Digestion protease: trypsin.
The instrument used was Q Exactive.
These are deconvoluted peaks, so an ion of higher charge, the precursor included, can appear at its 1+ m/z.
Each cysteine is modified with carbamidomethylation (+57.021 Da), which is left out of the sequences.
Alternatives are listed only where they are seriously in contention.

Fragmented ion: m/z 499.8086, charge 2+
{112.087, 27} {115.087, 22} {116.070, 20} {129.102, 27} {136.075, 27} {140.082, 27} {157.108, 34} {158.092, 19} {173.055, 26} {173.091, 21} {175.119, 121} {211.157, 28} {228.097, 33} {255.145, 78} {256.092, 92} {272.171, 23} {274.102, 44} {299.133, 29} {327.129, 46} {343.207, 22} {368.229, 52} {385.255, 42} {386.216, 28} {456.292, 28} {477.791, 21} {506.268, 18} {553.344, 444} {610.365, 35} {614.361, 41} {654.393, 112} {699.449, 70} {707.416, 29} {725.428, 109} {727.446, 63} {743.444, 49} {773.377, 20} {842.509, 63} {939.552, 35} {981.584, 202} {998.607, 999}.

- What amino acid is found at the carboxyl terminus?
  Arginine, i.e. R.

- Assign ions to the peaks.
  175.119 y1 +R, 272.171 y2 +P, 385.255 y3 +L, 743.444 y7, 614.361 b6, 727.446 b7 +L, 157.108 y1-H2O, 158.092 y1-NH3, 255.145 y2-NH3, 368.229 y3-NH3, 553.344 y5-H2O, 654.393 y6-H2O, 725.428 y7-H2O, 699.449 a7, 998.607 precursor, 112.087 R-NH3 immonium

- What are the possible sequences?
  VRATSVLPR [fairly high, 95%]

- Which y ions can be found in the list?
  y1, y2, y3 and y7.

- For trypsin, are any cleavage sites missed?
  1, located after R2.